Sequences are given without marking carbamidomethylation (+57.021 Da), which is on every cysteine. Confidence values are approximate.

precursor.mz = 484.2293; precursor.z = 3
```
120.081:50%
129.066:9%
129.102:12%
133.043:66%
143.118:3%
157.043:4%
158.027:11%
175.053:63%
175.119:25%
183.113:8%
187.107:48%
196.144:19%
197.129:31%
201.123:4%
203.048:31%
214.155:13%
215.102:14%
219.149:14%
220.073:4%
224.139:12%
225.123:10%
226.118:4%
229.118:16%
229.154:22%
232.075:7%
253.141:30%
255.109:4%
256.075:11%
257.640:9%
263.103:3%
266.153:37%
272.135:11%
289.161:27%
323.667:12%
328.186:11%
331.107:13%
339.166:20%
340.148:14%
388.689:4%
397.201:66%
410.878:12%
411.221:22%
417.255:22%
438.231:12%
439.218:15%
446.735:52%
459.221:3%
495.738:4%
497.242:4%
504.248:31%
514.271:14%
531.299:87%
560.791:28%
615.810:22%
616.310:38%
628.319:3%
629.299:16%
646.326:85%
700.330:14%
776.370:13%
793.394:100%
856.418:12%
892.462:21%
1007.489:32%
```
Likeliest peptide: (ac)-CQLDVFDNKNR
ID confidence: 99%
Explained intensity: 75%
Backbone bonds with an ion: 10 of 10
Protein: Putative ankyrin repeat domain-containing protein 26-like protein (ANKRD26P1, Q6NSI1)
Location: 107-117
Observed mass: 1449.666 Da
Fragment assignments: y6 (793.394), y4 (531.299), y5 (646.326), y6^2 (397.201), immonium C(cam) (133.043), a1 (175.053), y7^2 (446.735), immonium F (120.081), internal-DV-CO (187.107), y10-NH3^2 (616.310), y4^2 (266.153), y8 (1007.489), y8^2 (504.248), b1 (203.048), y9^2 (560.791), y2 (289.161), y1 (175.119), y10-H2O^2 (615.810), y3 (417.255), y7 (892.462), y5-NH3 (629.299), internal-LD (229.118), internal-DV (215.102), y4-NH3 (514.271), b2 (331.107), y6-NH3 (776.370), y5^2 (323.667), y2-NH3 (272.135), internal-LDV (328.186), y4-NH3^2 (257.640), internal-LD-CO (201.123), y6-NH3^2 (388.689), y8-NH3^2 (495.738), internal-FD (263.103), y5-H2O (628.319)

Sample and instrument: The sample was taken from Homo sapiens. The fragmentation method was HCD.